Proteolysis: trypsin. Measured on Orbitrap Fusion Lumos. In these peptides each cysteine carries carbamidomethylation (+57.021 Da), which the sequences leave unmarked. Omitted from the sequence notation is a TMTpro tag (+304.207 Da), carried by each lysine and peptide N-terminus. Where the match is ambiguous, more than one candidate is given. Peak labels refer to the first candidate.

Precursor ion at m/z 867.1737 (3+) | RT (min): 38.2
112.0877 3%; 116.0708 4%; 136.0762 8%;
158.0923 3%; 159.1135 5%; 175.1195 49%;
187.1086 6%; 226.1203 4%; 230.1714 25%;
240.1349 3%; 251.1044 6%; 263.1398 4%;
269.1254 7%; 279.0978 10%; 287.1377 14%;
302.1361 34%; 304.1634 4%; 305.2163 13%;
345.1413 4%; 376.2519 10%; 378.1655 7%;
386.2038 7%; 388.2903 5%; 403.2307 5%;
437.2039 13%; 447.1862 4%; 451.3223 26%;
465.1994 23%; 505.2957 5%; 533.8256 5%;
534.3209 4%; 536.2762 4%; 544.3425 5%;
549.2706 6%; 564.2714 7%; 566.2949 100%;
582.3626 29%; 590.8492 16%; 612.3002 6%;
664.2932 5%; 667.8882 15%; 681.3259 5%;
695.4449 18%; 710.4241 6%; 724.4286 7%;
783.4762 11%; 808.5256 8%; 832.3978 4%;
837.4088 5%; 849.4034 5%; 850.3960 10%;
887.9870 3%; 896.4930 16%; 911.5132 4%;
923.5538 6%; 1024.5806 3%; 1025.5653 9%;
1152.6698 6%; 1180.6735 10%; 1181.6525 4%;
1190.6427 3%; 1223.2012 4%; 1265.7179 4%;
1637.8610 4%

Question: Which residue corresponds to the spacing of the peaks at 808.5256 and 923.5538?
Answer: Gap: 115.0282 | Match: aspartate (D) | Residue mass: 115.0269

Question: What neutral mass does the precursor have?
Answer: The m/z less the proton mass (1.00728), all multiplied by 3, is 2598.499 Da.

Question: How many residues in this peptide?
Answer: A total of 15 residues.

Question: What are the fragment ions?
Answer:
m/z 451.3223: y1 +K
m/z 582.3626: y2 +M
m/z 695.4449: y3 +I
m/z 808.5256: y4 +I
m/z 923.5538: y5 +D
m/z 1152.6698: y7 +TQ
m/z 710.4241: y10++ +PGL
m/z 376.2519: b1 +A
m/z 505.2957: b2 +E
m/z 533.8256: b4++ +KE
m/z 1180.6735: b5 +N
m/z 590.8492: b5++
m/z 667.8882: b7++ +PG
m/z 724.4286: b8++ +L
m/z 896.4930: b11++ +TQD
m/z 887.9870: b11-NH3++
m/z 269.1254: internal NPG
m/z 345.1413: internal TQD
m/z 612.3002: internal PGLTQD
m/z 305.2163: cleaved tag

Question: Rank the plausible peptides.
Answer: AEKENPGLTQDIIMK
Estimated probability: 0.99
Other candidates: -